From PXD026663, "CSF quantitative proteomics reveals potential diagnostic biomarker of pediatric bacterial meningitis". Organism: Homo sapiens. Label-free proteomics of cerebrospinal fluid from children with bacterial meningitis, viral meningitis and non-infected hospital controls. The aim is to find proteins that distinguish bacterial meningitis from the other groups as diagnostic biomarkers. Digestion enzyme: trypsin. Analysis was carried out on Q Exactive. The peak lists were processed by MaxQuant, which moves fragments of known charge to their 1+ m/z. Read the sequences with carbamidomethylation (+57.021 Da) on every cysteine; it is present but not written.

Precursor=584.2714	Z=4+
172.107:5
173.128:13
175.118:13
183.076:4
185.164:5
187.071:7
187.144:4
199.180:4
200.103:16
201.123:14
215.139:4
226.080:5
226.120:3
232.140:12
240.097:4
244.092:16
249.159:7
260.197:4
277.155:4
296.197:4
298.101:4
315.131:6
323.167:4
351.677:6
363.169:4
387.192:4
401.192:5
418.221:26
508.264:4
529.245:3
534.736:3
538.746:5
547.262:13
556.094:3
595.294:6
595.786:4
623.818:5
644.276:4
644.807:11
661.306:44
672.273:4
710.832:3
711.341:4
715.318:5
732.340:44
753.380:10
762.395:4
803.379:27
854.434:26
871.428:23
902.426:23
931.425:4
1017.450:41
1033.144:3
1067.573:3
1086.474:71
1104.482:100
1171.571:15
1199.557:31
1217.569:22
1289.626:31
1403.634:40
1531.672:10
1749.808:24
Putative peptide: RFFGHGAEDSLADQAANEWGR [secure, 99%]
Formula: C101H144N32O33
Calculated monoisotopic mass: 2333.0574 Da
Bond coverage: 17 of 20
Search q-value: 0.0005
Protein match: Serum amyloid A-1 protein (SAA1, P0DJI8)
Protein's organism: Homo sapiens
Neutral mass: 2333.056 Da
Peaks accounted for:
172.11 → int(QA-CO)
173.13 → int(SL-CO)
175.12 → y1
187.07 → int(AD)
200.10 → int(QA)
201.12 → int(SL)
232.14 → y2
244.09 → int(DQ)
315.13 → int(ADQ)
323.17 → b5++
351.68 → b6++
387.19 → b7++
401.19 → y3-NH3
418.22 → y3
508.26 → b4
529.25 → y4-H2O
547.26 → y4
644.28 → y5-NH3
644.81 → b12++
661.31 → y5
715.32 → y6-NH3
732.34 → y6
803.38 → y7
902.43 → b8
931.43 → y8
1017.45 → b9
1086.47 → b10-H2O
1104.48 → b10
1199.56 → b11-H2O
1217.57 → b11
1403.63 → b13